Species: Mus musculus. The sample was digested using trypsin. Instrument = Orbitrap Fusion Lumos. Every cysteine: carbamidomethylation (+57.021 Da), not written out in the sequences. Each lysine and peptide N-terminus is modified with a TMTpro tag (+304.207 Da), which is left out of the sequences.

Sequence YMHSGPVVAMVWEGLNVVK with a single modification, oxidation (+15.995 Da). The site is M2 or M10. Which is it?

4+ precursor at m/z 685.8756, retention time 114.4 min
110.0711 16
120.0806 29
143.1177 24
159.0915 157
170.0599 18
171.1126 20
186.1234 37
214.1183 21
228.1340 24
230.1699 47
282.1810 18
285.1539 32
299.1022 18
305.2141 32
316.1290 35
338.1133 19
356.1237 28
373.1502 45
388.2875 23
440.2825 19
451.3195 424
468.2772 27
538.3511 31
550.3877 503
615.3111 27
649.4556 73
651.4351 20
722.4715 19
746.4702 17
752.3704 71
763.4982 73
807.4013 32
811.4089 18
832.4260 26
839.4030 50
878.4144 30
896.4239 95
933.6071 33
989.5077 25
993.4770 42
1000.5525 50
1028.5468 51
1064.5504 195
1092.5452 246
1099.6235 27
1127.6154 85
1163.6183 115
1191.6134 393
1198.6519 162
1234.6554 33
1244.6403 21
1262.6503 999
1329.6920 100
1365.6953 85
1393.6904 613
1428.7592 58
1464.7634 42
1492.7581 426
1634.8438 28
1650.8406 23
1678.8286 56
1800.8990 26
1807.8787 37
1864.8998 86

The site of modification is M2; the peptide is YM(+15.99)HSGPVVAMVWEGLNVVK. The site that agrees with b7 at 1092.5452, b8 at 1191.6134 and b9 at 1262.6503 is M2 and not M10.

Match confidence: almost certain, 99%
Fragment annotation: Imm-H 110.0711, internal VA-CO 143.1177, Imm-W 159.0915, internal VA 171.1126, internal NV-CO 186.1234, internal NV 214.1183, internal LN 228.1340, internal GLN 285.1539, intact tag 305.2141, internal WE 316.1290, internal WEG 373.1502, a1 440.2825, y1 451.3195, b1 468.2772, y2 550.3877, b2 615.3111, y3 649.4556, y4-NH3 746.4702, b3 752.3704, y4 763.4982, a4 811.4089, b5-CH4SO 832.4260, b4 839.4030, b5-H2O 878.4144, b5 896.4239, y6 933.6071, b6 993.4770, b7-CH4SO 1028.5468, a7 1064.5504, b7 1092.5452, b8-CH4SO 1127.6154, a8 1163.6183, b8 1191.6134, b9-CH4SO 1198.6519, a9 1234.6554, b9-H2O 1244.6403, b9 1262.6503, b10-CH4SO 1329.6920, a10 1365.6953, b10 1393.6904, b11-CH4SO 1428.7592, a11 1464.7634, b11 1492.7581, a12 1650.8406, b12 1678.8286, b14-CH4SO 1800.8990, b13 1807.8787, b14 1864.8998